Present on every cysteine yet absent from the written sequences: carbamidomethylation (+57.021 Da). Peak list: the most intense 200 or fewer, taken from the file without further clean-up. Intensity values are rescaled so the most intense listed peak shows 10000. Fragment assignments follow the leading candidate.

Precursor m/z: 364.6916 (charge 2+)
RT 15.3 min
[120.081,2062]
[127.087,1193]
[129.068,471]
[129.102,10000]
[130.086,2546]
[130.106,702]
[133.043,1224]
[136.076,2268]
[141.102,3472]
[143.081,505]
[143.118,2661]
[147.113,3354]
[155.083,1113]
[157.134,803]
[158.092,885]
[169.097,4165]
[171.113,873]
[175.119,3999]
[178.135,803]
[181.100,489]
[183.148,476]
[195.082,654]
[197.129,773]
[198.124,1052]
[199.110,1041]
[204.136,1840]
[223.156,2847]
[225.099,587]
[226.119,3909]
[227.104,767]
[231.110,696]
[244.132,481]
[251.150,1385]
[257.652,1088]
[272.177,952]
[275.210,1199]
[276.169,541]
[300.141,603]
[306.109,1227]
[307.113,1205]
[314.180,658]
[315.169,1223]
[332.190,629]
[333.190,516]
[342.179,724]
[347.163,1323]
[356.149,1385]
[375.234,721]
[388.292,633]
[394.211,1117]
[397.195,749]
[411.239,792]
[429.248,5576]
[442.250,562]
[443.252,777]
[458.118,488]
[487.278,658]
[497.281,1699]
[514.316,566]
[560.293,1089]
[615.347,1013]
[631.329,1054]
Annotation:
ion	m/z
y1 +K	147.113
y2 +G	204.136
y3 +Q	332.190
y4 +P	429.248
y5 +M	560.293
y6 +A	631.329
b2 +PA	169.097
b3 +M	300.141
b4 +P	397.195
y1-H2O	129.102
y1-NH3	130.086
y3-NH3	315.169
y4-H2O	411.239
a2	141.102
y1-H2O isotope	130.106
Match: PAMPQGK (0.99)
Modified residues: none
Mass error: -0.1 ppm
Matched intensity: 42%
Backbone bonds with an ion: 6 of 6
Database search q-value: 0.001
Source protein: ATP-citrate synthase (Acly, Q91V92)
Observed mass: 727.369 Da

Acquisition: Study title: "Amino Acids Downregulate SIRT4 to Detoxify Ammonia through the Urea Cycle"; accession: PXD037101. Sample source (organism): Mus musculus. Recorded for this sample: material: liver; extract: carbamyl-lysine peptide immunoenrichment. Proteolytic enzyme: trypsin. Note that the data were acquired on Orbitrap Fusion Lumos with HCD fragmentation.